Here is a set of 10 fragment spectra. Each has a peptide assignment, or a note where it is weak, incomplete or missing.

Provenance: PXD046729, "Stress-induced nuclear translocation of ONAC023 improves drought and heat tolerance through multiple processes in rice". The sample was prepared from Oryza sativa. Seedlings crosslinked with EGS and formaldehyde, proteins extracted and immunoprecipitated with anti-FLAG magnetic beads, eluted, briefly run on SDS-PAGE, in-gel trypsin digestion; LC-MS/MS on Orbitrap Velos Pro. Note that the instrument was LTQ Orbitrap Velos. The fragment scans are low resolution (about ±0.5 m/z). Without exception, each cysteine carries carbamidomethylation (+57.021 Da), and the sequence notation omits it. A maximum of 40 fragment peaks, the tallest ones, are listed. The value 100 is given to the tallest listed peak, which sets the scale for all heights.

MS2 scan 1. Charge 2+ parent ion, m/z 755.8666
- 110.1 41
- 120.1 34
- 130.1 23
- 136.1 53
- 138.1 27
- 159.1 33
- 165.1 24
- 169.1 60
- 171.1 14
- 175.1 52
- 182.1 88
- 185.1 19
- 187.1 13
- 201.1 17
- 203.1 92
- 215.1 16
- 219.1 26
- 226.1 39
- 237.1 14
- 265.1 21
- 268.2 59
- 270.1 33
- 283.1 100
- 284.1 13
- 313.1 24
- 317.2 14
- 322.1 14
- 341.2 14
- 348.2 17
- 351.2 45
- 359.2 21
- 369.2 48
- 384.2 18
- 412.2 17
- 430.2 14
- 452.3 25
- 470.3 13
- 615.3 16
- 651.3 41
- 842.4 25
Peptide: unknown

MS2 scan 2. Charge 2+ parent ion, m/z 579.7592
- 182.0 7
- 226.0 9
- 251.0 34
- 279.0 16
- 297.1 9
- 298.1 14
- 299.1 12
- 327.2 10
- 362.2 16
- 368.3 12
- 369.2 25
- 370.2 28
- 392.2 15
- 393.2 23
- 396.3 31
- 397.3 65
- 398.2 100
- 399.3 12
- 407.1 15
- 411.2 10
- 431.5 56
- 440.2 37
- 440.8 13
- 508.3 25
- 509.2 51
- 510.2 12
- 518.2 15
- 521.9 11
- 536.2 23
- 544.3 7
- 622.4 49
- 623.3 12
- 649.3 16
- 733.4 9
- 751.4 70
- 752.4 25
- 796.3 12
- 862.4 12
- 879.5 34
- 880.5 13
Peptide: T(+79.97)PKTY(+79.97)LFK isolated at M+1 (strong, 95%)
Chemical formula: C49H78N10O18P2 | Monoisotopic mass: 1156.4971 Da | Share of listed intensity explained: 31% | Order not shown by the fragments: T1-P2, Y5-K8
Assignments:
- 751.4: y5+
- 879.5: y6+
- 440.2: y6++
- 279.0: b2+
- 508.3: b4+
- 862.4: y6-NH3+
- 327.2: b5-H3PO4++
- 251.0: a2+
- 407.1: b3+ or y3+
- 733.4: y5-H2O+ or b5-H2O+
- 752.4: y5+ isotope
- 880.5: y6+ isotope

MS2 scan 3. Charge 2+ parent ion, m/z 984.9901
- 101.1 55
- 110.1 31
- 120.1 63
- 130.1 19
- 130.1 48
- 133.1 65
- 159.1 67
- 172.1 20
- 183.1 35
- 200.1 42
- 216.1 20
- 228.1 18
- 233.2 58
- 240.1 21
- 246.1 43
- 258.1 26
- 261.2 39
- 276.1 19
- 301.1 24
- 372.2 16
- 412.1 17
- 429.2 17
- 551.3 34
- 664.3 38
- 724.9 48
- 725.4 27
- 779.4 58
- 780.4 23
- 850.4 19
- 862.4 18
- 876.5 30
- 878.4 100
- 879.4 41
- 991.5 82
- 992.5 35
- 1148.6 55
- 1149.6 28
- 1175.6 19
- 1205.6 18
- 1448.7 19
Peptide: no reliable match

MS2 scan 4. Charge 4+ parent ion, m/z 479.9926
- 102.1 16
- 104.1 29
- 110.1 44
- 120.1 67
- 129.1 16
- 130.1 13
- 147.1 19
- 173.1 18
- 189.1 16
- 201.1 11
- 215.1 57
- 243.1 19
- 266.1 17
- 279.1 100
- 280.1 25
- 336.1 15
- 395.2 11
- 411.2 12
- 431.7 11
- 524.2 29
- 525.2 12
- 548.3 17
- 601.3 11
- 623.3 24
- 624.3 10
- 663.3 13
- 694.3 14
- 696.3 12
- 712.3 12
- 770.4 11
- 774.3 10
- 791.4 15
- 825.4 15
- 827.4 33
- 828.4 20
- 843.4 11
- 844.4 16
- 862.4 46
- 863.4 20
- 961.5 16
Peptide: none found

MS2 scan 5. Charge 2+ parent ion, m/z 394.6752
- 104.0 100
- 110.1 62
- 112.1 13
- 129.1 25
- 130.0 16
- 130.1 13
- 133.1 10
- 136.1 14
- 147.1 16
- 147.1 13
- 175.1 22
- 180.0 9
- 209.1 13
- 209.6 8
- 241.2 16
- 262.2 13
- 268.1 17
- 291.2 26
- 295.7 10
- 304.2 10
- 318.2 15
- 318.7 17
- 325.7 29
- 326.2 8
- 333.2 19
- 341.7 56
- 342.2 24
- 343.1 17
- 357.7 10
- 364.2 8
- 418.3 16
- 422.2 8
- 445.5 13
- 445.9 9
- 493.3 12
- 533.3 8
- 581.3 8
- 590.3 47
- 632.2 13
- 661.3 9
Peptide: no reliable match

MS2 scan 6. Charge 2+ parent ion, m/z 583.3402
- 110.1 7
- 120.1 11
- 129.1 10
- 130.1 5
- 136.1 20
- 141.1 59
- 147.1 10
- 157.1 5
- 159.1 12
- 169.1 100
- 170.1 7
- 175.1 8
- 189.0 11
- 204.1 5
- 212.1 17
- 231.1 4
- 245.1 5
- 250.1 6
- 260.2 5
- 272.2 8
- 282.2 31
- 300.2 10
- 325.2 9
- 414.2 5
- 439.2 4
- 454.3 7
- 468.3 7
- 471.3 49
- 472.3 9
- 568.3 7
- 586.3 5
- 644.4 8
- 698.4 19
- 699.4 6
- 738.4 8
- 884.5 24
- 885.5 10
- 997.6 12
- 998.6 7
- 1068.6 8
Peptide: no confident match

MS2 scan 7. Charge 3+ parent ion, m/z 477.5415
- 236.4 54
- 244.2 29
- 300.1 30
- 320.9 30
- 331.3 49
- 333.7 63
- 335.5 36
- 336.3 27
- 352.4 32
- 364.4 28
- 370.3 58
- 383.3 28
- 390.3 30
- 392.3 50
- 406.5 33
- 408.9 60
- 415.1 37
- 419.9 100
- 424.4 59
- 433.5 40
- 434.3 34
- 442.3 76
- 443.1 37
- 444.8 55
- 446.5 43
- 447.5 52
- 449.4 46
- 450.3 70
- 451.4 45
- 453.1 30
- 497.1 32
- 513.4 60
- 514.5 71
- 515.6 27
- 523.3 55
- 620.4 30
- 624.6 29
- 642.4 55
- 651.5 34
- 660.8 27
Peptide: Y(+79.97)RNKFQAS(+79.97)QK isolated at M+1 (strong, 95%)
Chemical formula: C56H90N18O22P2 | Monoisotopic mass: 1428.5952 Da | Share of listed intensity explained: 21% | Order not shown by the fragments: Y1-N3, K4-Q6, S8-K10
Assignments:
- 442.3: y3+
- 513.4: y4+
- 514.5: b3+
- 383.3: b2-NH3+
- 642.4: b4+ or b9++
- 444.8: prec-H3PO4+++
- 515.6: b3+ isotope

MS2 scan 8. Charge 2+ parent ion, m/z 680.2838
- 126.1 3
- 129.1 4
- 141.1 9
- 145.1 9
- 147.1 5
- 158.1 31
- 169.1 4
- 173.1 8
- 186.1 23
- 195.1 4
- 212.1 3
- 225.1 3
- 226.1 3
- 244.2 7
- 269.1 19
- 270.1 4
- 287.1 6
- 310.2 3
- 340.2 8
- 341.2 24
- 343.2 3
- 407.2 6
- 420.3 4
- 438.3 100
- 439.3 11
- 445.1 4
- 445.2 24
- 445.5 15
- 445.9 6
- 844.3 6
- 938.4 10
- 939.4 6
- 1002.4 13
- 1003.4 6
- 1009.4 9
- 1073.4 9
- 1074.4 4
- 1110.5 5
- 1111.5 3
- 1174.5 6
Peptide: none found

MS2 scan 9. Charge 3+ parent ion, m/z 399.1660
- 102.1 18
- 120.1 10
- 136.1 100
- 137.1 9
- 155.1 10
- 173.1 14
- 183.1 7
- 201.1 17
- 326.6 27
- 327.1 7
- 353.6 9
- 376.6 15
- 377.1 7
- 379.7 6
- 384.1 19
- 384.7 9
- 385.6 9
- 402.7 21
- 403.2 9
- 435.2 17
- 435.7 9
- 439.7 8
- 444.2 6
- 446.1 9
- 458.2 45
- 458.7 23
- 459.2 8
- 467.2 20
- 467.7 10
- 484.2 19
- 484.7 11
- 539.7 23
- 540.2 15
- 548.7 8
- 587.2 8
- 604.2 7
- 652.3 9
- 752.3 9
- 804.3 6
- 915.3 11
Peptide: DLTDM(+15.99)T(+79.97)YLK (moderate, 80%); DLTDM(+15.99)TY(+79.97)LK (very weak, 15%)
Assignments, taking the likeliest candidate:
- 604.2: y4+
- 376.6: y5++
- 484.2: y7++
- 587.2: y4-NH3+
- 327.1: y5-H3PO4++
- 384.7: y6-H3PO4++
- 435.2: y7-H3PO4++
- 201.1: a2+
- 136.1: imm. Y

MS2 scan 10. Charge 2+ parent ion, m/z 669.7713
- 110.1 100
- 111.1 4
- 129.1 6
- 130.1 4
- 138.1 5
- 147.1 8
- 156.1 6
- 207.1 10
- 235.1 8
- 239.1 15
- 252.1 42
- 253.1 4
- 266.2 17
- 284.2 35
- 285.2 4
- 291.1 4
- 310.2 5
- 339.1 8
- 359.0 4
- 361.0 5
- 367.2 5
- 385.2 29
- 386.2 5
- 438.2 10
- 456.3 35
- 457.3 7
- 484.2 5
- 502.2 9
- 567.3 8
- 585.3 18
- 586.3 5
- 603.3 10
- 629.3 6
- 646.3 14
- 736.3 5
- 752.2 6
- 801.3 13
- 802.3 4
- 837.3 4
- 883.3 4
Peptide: unidentified